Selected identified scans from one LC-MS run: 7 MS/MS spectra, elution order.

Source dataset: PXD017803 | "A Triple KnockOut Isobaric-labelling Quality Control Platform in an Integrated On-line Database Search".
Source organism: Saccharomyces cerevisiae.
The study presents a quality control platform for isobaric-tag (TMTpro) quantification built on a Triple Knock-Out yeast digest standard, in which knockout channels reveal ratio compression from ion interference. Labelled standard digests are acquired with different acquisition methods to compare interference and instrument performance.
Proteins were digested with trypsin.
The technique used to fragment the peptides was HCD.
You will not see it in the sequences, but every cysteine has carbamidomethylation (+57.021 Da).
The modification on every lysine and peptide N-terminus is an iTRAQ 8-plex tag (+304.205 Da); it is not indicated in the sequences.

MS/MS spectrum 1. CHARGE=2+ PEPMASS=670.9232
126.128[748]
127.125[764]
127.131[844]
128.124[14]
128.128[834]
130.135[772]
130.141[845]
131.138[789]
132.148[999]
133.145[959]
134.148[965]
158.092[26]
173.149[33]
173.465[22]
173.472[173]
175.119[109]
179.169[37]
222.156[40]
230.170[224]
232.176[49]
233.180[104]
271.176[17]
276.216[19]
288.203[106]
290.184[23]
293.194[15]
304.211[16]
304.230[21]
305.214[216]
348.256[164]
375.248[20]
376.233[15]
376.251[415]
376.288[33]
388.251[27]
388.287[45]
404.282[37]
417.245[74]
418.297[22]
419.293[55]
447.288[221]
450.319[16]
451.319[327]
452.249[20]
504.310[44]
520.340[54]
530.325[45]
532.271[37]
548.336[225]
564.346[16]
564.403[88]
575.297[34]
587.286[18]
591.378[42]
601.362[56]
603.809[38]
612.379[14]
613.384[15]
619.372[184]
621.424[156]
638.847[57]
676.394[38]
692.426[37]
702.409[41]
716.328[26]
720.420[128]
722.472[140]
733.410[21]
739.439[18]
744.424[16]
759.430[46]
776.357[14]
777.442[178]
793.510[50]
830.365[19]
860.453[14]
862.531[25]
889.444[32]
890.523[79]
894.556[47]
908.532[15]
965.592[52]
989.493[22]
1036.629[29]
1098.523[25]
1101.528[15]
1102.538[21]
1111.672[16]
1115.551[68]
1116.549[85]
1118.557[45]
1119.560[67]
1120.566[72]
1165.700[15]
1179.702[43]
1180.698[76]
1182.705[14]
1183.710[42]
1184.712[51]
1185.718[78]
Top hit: AATATGIK
Match probability: 99%
Modifications: only the fixed ones | Matched intensity: 22%
Explained peaks: 305.21: cleaved tag, 348.26: a1, 376.25: b1, 388.25: y5-H2O++, 419.29: a2, 447.29: b2, 451.32: y1, 520.34: a3, 530.33: b3-H2O, 548.34: b3, 564.40: y2, 591.38: a4, 601.36: b4-H2O, 619.37: b4, 621.42: y3, 692.43: a5, 702.41: b5-H2O, 720.42: b5, 722.47: y4, 759.43: b6-H2O, 777.44: b6, 793.51: y5, 862.53: a7, 890.52: b7, 894.56: y6, 965.59: y7

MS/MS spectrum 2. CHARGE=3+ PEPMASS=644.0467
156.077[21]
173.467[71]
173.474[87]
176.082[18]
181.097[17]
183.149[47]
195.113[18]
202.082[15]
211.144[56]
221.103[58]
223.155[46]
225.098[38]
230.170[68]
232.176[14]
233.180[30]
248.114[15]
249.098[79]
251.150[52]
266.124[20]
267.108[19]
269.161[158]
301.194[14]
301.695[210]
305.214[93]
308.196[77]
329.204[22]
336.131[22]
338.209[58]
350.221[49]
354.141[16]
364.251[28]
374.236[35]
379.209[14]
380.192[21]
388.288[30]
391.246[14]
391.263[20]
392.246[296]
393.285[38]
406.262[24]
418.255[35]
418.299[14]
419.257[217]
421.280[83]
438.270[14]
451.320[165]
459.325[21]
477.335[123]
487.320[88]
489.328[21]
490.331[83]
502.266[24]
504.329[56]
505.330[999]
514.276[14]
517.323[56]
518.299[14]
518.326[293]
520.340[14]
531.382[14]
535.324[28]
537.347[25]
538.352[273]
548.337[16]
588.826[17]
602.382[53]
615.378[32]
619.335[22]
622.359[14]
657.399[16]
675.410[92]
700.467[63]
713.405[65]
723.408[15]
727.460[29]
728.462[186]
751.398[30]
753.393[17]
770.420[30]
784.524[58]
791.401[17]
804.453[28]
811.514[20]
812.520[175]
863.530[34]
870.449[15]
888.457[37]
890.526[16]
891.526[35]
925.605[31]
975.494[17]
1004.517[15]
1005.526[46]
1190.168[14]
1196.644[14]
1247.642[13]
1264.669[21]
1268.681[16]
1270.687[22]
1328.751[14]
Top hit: SLPPLINSEHSK
Match probability: 99%
Modifications: only the fixed ones | Matched intensity: 54%
Explained peaks: 183.15: int(LP-CO), 195.11: int(PP), 202.08: int(NS), 211.14: int(LP), 225.10: int(HS), 249.10: int(EH-H2O), 267.11: int(EH), 305.21: cleaved tag, 308.20: int(LPP), 329.20: y3-H2O++, 336.13: int(SEH-H2O), 338.21: y3++, 354.14: int(SEH), 364.25: a1, 392.25: b1, 421.28: int(LPPL), 438.27: int(PLIN), 451.32: y1, 477.34: a2, 487.32: b2-H2O, 505.33: b2, 520.34: y2-H2O, 535.32: int(PPLIN), 538.35: y2, 602.38: b3, 622.36: int(PPLINS), 657.40: y3-H2O, 675.41: y3, 713.41: y10++, 784.52: a5, 804.45: y4, 812.52: b5, 925.61: b6, 1005.53: y6, 1328.75: y9

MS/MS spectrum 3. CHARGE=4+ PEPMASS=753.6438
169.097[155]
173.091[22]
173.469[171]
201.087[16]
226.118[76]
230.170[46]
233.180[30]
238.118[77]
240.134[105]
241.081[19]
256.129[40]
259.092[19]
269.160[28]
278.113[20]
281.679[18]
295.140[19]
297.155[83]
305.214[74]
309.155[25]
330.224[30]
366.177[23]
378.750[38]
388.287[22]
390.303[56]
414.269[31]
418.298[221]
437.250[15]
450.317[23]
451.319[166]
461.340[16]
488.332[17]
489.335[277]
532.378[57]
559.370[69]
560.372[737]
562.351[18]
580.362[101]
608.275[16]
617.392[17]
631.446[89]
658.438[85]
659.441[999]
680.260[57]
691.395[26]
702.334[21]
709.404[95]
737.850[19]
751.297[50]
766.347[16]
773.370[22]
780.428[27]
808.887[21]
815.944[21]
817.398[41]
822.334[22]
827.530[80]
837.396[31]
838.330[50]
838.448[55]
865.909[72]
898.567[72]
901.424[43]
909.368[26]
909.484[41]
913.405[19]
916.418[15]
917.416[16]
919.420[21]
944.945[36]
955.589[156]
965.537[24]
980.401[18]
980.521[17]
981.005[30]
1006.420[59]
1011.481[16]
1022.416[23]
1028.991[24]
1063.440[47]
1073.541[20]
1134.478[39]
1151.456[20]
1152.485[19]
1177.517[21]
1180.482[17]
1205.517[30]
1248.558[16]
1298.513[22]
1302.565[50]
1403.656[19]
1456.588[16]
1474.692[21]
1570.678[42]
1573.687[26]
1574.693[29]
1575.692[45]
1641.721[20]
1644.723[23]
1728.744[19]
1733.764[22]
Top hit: LAAVPAAGPASAGGAAAASGDAAAEEEK with a sodium ion in place of a proton (+21.982 Da) (unlocalised)
Match probability: 90%
Explained peaks: 169.10: int(PA), 173.09: int(AE-CO), 201.09: int(AE), 226.12: int(AGP), 238.12: int(PAS-H2O), 240.13: int(PAA), 241.08: int(EE-H2O), 256.13: int(PAS), 259.09: int(EE), 281.68: y2-H2O++, 297.16: int(PAAG), 305.21: cleaved tag, 390.30: a1, 418.30: b1, 451.32: y1, 461.34: a2, 489.34: b2, 532.38: a3, 560.37: b3, 562.35: y2-H2O, 580.36: y2, 631.45: a4, 659.44: b4, 691.40: y3-H2O, 702.33: y11++, 709.40: y3, 737.85: y12++, 773.37: y13++, 808.89: y14++, 827.53: b6, 837.40: y15++, 838.45: y4, 865.91: y16++, 898.57: b7, 901.42: y17++, 909.48: y5, 944.95: y18++, 955.59: b8, 980.52: y6, 1028.99: y20++, 1403.66: y11, 1474.69: y12

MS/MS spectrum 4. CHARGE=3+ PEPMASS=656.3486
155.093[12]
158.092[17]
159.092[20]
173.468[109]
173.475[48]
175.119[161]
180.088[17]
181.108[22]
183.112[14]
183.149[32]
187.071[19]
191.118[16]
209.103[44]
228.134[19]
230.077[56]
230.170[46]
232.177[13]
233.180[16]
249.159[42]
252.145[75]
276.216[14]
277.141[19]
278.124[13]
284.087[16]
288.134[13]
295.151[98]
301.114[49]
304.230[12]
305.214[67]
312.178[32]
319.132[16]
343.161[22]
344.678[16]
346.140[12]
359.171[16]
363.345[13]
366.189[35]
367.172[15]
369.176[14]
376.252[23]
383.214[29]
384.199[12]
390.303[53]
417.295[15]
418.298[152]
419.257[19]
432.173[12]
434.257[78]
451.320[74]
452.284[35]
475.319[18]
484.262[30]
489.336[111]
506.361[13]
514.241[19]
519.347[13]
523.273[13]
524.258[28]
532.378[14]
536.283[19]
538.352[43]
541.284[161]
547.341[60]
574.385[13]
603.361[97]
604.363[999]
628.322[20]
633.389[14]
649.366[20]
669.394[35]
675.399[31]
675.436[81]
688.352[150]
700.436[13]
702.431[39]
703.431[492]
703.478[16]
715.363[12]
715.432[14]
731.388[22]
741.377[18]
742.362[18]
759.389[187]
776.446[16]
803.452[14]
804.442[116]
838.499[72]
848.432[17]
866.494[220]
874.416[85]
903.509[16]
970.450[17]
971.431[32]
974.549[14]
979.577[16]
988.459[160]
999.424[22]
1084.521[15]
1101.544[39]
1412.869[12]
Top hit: LADVYINDAFGTAHR
Match probability: 99%
Modifications: only the fixed ones | Matched intensity: 70%
Explained peaks: 158.09: y1-NH3, 175.12: y1, 181.11: int(AH-CO), 187.07: int(AD), 209.10: int(AH), 228.13: int(IN), 230.08: int(ND), 295.15: y2-NH3, 301.11: int(NDA), 305.21: cleaved tag, 312.18: y2, 343.16: int(IND), 344.68: y6++, 366.19: y3-NH3, 367.17: int(GTAH), 383.21: y3, 390.30: a1, 418.30: b1, 484.26: y4, 489.34: b2, 523.27: y5-H2O, 524.26: y5-NH3, 541.28: y5, 604.36: b3, 675.44: a4, 688.35: y6, 703.43: b4, 741.38: y7-H2O, 742.36: y7-NH3, 759.39: y7, 838.50: a5, 866.49: b5, 874.42: y8, 970.45: y9-H2O, 971.43: y9-NH3, 979.58: b6, 988.46: y9, 1084.52: y10-NH3, 1101.54: y10

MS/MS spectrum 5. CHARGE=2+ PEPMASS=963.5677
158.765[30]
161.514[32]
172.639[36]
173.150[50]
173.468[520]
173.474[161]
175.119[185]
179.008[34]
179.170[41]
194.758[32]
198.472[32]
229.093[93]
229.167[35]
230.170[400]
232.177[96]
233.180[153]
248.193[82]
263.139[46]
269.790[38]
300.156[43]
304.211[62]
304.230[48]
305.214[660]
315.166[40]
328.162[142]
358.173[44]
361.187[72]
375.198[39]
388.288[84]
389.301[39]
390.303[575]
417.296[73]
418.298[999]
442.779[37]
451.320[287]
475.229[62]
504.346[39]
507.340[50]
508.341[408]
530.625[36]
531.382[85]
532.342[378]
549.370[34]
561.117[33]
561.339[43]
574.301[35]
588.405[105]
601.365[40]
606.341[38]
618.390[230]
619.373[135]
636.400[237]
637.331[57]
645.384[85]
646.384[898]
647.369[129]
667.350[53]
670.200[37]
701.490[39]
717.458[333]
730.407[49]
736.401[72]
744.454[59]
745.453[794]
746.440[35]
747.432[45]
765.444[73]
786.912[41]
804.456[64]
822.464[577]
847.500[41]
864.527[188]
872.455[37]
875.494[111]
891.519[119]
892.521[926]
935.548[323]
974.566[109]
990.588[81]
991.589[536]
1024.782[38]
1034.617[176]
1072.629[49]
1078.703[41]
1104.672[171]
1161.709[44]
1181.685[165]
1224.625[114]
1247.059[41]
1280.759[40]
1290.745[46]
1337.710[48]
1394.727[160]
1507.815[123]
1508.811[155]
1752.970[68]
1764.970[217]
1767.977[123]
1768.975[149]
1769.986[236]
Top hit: LNNVFVIGEQGK
Match probability: 99%
Modifications: only the fixed ones | Matched intensity: 64%
Explained peaks: 229.09: int(NN), 300.16: int(IGE), 305.21: cleaved tag, 328.16: int(NNV), 361.19: int(NVF), 390.30: a1, 418.30: b1, 451.32: y1, 475.23: int(NNVF), 504.35: a2, 508.34: y2, 532.34: b2, 618.39: a3, 619.37: y3-NH3, 636.40: y3, 646.38: b3, 717.46: a4, 745.45: b4, 747.43: y4-H2O, 765.44: y4, 804.46: y5-H2O, 822.46: y5, 864.53: a5, 875.49: b5-NH3, 892.52: b5, 935.55: y6, 974.57: b6-NH3, 991.59: b6, 1034.62: y7, 1104.67: b7, 1181.69: y8, 1280.76: y9, 1290.75: b9

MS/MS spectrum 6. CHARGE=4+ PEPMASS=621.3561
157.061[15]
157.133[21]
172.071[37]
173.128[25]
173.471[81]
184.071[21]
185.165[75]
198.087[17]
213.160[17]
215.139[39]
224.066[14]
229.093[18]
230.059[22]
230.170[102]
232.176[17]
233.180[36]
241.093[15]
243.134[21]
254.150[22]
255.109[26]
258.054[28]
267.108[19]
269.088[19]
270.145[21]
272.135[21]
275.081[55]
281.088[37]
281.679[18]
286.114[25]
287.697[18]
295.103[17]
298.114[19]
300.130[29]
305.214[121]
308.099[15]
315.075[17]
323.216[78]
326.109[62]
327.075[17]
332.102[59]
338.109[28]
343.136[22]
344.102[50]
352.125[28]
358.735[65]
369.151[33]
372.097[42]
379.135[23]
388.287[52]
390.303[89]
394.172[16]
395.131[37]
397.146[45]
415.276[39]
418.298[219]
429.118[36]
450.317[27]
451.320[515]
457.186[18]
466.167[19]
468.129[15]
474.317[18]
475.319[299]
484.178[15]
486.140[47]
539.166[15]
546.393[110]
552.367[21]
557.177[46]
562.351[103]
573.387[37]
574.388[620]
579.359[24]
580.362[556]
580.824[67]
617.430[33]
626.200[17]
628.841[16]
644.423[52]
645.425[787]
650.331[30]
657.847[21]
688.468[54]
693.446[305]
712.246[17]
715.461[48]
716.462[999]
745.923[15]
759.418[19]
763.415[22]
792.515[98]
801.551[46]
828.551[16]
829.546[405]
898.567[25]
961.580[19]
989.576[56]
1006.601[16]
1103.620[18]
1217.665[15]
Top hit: IGVAAICNGGGGASSIVIEK at M+1
Match probability: 99%
Modifications: only the fixed ones | Matched intensity: 74%
Explained peaks: 172.07: int(NG), 185.17: int(IV-CO), 213.16: int(IV), 215.14: int(IE-CO), 229.09: int(NGG), 243.13: int(IE), 275.08: int(CN), 281.68: y2-H2O++, 286.11: int(NGGG), 305.21: cleaved tag, 332.10: int(CNG), 390.30: a1, 418.30: b1, 451.32: y1, 475.32: b2, 546.39: a3, 562.35: y2-H2O, 574.39: b3, 580.36: y2, 617.43: a4, 645.43: b4, 688.47: a5, 693.45: y3, 716.46: b5, 792.52: y4, 801.55: a6, 829.55: b6, 961.58: a7, 989.58: b7, 1103.62: b8, 1217.67: b10

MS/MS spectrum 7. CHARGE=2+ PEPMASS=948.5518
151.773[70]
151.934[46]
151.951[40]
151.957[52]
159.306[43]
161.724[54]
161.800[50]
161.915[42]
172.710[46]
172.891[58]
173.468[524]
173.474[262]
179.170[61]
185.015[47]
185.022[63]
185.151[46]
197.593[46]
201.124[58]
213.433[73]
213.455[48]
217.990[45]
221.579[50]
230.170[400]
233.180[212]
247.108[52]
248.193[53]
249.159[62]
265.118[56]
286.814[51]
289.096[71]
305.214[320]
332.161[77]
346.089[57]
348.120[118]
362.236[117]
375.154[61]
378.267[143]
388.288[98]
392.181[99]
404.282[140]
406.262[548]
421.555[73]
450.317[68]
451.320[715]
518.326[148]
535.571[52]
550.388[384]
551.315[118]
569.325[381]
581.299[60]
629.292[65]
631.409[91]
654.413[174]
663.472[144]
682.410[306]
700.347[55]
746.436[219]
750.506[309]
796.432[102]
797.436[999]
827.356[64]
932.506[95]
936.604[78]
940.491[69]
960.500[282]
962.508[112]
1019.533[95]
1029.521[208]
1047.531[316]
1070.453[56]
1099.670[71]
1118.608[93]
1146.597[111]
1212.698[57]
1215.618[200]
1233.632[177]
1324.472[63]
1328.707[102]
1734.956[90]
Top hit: TYLDYSVSLVK
Match probability: 99%
Modifications: only the fixed ones | Matched intensity: 57%
Explained peaks: 201.12: int(SL), 305.21: cleaved tag, 378.27: a1, 392.18: int(YLD), 406.26: b1, 451.32: y1, 550.39: y2, 551.32: b2-H2O, 569.33: b2, 654.41: a3, 663.47: y3, 682.41: b3, 750.51: y4, 797.44: b4, 932.51: a5, 936.60: y6, 960.50: b5, 1019.53: a6, 1029.52: b6-H2O, 1047.53: b6, 1099.67: y7, 1118.61: a7, 1146.60: b7, 1215.62: b8-H2O, 1233.63: b8, 1328.71: b9-H2O